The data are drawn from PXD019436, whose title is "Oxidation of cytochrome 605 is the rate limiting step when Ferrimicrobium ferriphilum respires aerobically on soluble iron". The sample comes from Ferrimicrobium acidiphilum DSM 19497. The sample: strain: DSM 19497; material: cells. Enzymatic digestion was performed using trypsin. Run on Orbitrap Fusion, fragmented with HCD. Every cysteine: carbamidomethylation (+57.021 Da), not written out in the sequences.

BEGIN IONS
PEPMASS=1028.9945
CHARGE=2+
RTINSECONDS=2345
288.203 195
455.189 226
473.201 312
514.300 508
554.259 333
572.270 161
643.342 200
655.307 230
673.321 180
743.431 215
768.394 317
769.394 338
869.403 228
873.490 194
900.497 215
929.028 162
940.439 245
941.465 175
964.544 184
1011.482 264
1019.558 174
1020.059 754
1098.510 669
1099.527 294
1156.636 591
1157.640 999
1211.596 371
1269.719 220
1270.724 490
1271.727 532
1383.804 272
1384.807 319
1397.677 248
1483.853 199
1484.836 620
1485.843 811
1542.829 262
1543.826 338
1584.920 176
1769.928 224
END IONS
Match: ASLATESWLSAASFQ(+0.98)ETTR - leaning
Observed mass: 2055.974 Da
Fragment assignments: 1098.51 (y10), 1211.60 (y11), 1011.48 (y9), 1397.68 (y12), 940.44 (y8), 869.40 (y7)